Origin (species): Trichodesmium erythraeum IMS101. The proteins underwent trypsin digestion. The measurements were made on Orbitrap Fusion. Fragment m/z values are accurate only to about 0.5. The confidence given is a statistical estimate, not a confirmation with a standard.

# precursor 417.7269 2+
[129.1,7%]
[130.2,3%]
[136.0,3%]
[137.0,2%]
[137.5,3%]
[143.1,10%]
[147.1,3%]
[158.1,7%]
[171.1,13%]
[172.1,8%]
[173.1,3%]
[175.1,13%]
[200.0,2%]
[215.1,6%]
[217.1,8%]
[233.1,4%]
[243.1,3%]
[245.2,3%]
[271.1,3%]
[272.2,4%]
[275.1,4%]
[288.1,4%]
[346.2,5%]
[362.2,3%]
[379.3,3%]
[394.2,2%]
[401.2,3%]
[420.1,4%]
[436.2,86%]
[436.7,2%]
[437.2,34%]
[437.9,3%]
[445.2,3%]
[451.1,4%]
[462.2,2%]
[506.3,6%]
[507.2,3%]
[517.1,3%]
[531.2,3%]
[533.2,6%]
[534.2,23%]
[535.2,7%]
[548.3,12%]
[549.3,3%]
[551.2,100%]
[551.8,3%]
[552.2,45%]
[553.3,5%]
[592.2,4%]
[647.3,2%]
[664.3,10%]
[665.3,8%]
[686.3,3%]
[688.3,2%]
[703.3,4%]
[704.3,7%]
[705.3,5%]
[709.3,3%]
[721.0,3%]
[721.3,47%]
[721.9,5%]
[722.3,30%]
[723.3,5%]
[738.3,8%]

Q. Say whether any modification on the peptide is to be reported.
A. None.

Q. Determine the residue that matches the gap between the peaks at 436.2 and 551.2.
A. Delta = 115.0; match: aspartate (D) (residue mass 115.0).

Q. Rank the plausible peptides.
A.
1. LGIDFNR (99%)

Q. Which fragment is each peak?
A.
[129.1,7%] n/a
[130.2,3%] n/a
[136.0,3%] n/a
[137.0,2%] n/a
[137.5,3%] n/a
[143.1,10%] a2
[147.1,3%] n/a
[158.1,7%] y1-NH3
[171.1,13%] b2
[172.1,8%] n/a
[173.1,3%] n/a
[175.1,13%] y1
[200.0,2%] n/a
[215.1,6%] n/a
[217.1,8%] n/a
[233.1,4%] n/a
[243.1,3%] n/a
[245.2,3%] n/a
[271.1,3%] y2-H2O
[272.2,4%] y2-NH3
[275.1,4%] n/a
[288.1,4%] n/a
[346.2,5%] n/a
[362.2,3%] n/a
[379.3,3%] n/a
[394.2,2%] n/a
[401.2,3%] n/a
[420.1,4%] n/a
[436.2,86%] y3
[436.7,2%] n/a
[437.2,34%] n/a
[437.9,3%] n/a
[445.2,3%] n/a
[451.1,4%] n/a
[462.2,2%] n/a
[506.3,6%] n/a
[507.2,3%] n/a
[517.1,3%] n/a
[531.2,3%] n/a
[533.2,6%] y4-H2O
[534.2,23%] y4-NH3
[535.2,7%] y4-NH3 13C
[548.3,12%] n/a
[549.3,3%] n/a
[551.2,100%] y4
[551.8,3%] n/a
[552.2,45%] n/a
[553.3,5%] n/a
[592.2,4%] n/a
[647.3,2%] y5-NH3
[664.3,10%] y5
[665.3,8%] n/a
[686.3,3%] n/a
[688.3,2%] n/a
[703.3,4%] y6-H2O
[704.3,7%] y6-NH3
[705.3,5%] n/a
[709.3,3%] n/a
[721.0,3%] n/a
[721.3,47%] y6
[721.9,5%] n/a
[722.3,30%] n/a
[723.3,5%] n/a
[738.3,8%] n/a

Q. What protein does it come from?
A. protein O-GlcNAc transferase (Tery_2526, Q111U3), residues 1013 to 1019.

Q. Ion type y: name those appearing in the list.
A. y1, y3, y4, y5 and y6.